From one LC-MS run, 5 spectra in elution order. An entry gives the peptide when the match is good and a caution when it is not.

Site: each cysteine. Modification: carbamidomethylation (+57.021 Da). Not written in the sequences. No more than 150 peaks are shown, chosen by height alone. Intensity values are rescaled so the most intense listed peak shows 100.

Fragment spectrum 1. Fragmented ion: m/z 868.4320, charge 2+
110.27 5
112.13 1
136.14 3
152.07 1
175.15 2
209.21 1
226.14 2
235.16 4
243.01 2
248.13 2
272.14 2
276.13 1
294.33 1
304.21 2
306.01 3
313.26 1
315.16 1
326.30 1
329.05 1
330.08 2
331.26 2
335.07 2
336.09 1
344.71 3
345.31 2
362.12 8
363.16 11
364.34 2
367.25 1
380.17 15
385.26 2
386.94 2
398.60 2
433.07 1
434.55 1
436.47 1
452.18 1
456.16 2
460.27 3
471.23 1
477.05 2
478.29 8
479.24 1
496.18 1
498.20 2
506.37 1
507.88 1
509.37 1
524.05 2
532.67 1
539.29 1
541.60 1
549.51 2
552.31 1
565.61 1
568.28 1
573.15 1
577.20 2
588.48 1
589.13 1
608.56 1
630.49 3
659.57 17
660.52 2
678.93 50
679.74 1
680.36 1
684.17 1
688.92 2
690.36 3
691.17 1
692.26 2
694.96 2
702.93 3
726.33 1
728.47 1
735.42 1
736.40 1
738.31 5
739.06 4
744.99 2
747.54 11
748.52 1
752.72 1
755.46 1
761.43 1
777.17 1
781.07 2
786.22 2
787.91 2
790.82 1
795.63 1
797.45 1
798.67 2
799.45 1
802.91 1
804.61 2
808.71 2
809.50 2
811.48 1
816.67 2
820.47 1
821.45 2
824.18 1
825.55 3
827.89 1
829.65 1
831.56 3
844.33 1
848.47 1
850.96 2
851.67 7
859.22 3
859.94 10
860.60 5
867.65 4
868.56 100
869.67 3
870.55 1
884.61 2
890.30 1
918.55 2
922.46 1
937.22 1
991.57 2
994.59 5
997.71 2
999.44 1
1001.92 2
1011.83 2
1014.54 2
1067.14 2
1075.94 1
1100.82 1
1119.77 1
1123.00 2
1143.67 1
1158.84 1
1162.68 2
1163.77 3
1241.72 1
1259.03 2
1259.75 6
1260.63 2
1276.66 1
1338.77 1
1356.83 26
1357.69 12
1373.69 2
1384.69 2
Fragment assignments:
175.15  y1
276.13  y2
478.29  y4
577.20  y5
690.36  y6
860.60  y8
991.57  y9
1162.68  y11
1259.75  y12
1356.83  y13
678.93  y13^2
747.54  y14^2
380.17  b3
1373.69  b13
1338.77  y13-H2O
226.14  b2-NH3
362.12  b3-H2O
363.16  y3 or b3-NH3
110.27  H immonium
479.24  y4 M+1
691.17  y6 M+1
1260.63  y12 M+1
1357.69  y13 M+1
Proposed peptides:
1) NQHPPGNMAVLVN[Deamidated]STR - strong, 95%
Precursor mass error: +1.3 ppm

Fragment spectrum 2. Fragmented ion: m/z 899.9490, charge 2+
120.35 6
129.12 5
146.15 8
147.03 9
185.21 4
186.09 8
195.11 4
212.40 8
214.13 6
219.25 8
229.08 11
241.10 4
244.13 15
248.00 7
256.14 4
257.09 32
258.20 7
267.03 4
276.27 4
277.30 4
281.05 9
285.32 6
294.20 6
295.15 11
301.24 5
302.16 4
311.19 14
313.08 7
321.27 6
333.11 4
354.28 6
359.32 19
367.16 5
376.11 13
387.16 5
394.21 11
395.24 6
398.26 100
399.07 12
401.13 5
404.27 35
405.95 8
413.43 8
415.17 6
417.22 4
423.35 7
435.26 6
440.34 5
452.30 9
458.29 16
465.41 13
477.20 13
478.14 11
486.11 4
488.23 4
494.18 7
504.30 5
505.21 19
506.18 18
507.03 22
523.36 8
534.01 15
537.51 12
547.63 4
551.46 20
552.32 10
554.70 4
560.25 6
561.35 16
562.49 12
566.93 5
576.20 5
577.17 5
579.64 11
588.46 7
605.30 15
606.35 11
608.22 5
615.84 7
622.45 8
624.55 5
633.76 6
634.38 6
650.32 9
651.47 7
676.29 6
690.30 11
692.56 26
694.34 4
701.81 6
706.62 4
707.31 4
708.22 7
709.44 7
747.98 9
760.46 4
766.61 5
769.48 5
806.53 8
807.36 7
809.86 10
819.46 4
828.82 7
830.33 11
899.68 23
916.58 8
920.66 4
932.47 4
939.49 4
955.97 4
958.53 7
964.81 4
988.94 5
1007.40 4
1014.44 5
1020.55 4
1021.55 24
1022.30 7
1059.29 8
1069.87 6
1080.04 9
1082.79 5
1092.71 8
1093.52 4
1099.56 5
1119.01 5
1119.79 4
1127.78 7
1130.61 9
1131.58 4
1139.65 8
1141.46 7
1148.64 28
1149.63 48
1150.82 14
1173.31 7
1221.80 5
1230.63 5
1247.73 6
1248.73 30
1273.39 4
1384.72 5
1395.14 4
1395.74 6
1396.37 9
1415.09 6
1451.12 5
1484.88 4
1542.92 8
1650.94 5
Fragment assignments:
147.03  y1
244.13  y2
301.24  y3
398.26  y4
561.35  y5
1021.55  y9
1092.71  y10
1149.63  y11
1248.73  y12
1395.74  y13
1542.92  y14
257.09  b3
404.27  b4
551.46  b5
650.32  b6
707.31  b7
1230.63  y12-H2O
387.16  b4-NH3
690.30  b7-NH3
760.46  b8-H2O
1384.72  b13-NH3
229.08  a3
523.36  a5
622.45  a6
399.07  y4 M+1
1093.52  y10 M+1
1150.82  y11 M+1
Proposed peptides:
1) AGQFFVGATLN[Deamidated]MYPGPK - very strong, 98%
Precursor mass error: +4.1 ppm

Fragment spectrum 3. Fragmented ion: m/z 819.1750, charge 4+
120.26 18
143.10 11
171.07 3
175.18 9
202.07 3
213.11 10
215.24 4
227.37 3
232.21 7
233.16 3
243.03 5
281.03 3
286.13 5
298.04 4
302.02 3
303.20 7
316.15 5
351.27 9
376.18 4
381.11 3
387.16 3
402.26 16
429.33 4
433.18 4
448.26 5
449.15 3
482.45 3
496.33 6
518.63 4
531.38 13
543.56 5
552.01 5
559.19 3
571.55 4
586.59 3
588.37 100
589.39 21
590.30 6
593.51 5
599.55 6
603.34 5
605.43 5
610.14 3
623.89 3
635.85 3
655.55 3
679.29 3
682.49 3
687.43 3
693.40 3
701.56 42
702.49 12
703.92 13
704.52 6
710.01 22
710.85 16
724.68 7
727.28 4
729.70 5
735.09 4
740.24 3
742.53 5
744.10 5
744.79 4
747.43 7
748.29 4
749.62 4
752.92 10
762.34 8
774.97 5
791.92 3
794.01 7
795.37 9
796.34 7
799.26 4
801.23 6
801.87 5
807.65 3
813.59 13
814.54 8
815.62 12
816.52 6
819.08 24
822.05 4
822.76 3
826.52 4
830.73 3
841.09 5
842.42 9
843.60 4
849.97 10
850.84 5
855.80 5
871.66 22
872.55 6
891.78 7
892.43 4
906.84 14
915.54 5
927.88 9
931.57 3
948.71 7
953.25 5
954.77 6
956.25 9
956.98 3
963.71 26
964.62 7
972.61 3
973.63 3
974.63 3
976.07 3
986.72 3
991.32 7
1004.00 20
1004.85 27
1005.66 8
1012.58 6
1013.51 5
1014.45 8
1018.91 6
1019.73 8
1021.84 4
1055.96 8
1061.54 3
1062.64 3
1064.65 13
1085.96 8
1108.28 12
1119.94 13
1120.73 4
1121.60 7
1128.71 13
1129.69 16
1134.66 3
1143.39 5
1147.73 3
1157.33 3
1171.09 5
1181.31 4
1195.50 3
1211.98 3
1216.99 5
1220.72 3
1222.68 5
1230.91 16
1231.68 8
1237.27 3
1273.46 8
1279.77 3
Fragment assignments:
175.18  y1
232.21  y2
303.20  y3
402.26  y4
531.38  y5
588.37  y6
701.56  y7
351.27  y7^2
871.66  y9
429.33  b4
599.55  b6
906.84  b15^2
1064.65  b18^2
752.92  b19^3
1230.91  b21^2
1129.69  y11-NH3
849.97  b14^2 or y22^3
1128.71  b19^2 or y11-H2O
120.26  F immonium
589.39  y6 M+1
702.49  y7 M+1
872.55  y9 M+1
Proposed peptides:
1) LTVDAVKEREEWELLN[Deamidated]NSQFGLLGEVAGR - weak, 40%
2) LTVDAVKEREEWELLNN[Deamidated]SQFGLLGEVAGR - weak, 40%

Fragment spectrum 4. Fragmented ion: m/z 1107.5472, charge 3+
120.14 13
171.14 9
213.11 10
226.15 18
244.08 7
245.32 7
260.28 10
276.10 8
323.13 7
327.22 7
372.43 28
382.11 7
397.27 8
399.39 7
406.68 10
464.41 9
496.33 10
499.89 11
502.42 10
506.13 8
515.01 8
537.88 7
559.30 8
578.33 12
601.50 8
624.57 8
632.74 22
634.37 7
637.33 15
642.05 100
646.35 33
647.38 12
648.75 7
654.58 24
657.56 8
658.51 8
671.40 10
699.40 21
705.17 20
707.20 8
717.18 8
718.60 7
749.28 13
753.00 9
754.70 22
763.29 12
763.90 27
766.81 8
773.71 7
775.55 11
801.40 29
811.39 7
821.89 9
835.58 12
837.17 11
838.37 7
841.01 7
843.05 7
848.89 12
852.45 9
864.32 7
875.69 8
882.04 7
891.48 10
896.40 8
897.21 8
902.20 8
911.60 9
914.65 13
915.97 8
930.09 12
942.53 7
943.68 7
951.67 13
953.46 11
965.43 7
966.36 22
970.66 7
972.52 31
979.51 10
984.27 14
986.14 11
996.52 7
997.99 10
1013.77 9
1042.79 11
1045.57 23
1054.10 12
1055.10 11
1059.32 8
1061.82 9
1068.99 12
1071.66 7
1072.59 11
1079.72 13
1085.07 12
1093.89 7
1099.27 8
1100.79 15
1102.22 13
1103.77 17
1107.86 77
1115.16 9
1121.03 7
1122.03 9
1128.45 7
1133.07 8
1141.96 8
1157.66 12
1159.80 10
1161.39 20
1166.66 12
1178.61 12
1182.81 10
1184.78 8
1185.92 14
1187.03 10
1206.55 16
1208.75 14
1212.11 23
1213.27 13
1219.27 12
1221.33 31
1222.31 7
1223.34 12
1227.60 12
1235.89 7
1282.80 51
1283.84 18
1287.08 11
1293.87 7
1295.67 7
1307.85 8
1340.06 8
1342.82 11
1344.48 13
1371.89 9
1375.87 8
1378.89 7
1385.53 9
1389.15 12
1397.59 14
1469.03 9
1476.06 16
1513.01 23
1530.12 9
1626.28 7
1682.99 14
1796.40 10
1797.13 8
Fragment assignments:
372.43  y3
801.40  y6
914.65  y7
1185.92  y10
1282.80  y11
642.05  y11^2
1513.01  y13
1682.99  y15
1115.16  y20^2
1221.33  y22^2
1389.15  y25^2
646.35  b5
1206.55  b10
654.58  b11^2
226.15  y2-H2O
120.14  F immonium
647.38  b5 M+1
1187.03  y10 M+1
1283.84  y11 M+1
Proposed peptides:
1) MYIHTSFPN[Deamidated]NTFALGLDDPGTILWQDKPK - moderate, 65%
2) MYIHTSFPNN[Deamidated]TFALGLDDPGTILWQDKPK - very weak, 30%

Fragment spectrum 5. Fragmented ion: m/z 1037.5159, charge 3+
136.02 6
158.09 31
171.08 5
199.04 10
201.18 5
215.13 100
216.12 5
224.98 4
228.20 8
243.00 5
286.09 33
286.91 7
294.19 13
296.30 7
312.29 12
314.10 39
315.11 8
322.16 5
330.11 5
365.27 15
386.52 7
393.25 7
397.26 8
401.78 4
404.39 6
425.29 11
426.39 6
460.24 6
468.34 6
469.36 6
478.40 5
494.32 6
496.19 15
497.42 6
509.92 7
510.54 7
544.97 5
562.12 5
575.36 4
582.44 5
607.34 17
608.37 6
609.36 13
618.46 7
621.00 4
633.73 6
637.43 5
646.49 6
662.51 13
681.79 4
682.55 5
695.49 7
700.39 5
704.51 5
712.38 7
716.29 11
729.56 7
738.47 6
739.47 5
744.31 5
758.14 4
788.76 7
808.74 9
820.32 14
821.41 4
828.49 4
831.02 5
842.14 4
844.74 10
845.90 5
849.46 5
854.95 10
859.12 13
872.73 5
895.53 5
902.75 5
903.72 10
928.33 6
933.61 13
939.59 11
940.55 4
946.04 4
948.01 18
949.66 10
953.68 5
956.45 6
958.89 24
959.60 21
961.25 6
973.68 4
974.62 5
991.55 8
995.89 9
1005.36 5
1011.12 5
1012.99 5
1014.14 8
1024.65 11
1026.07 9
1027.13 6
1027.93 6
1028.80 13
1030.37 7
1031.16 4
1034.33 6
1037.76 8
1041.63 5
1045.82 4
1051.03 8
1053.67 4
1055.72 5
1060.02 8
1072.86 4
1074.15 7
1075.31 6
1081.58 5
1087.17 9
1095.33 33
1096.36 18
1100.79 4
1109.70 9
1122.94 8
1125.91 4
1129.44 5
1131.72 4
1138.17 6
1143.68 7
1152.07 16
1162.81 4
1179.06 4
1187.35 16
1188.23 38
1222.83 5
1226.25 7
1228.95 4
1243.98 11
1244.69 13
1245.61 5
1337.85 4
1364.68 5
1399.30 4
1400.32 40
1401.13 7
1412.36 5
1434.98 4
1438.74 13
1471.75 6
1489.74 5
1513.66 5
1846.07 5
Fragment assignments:
460.24  y5
618.46  y7
939.59  y10
1109.70  y12
859.12  y18^2
995.89  y21^2
1095.33  y23^2
1187.35  y25^2
1243.98  y26^2
1399.30  y29^2
158.09  b2
215.13  b3
314.10  b4
738.47  b8
393.25  b5-H2O
607.34  b7-H2O
286.09  a4
136.02  Y immonium
608.37  b7-H2O M+1
940.55  y10 M+1
Proposed peptides:
1) [Carbamyl]-GGGVPTLIAIAQDASGNAHDLGLSYASANGGGR - weak, 40%

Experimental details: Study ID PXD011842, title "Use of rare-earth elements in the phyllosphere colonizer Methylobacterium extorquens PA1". The sample was prepared from Methylorubrum extorquens PA1. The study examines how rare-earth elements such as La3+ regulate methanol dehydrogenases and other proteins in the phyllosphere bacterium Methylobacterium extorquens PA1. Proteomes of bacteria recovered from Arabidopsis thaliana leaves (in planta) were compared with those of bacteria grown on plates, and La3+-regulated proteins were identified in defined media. Sample conditions: strain: PA1; material: bacterial cells. enzyme=trypsin. Fragmentation: HCD; instrument: Orbitrap Fusion. MS2 resolution: low (0.5 m/z tolerance).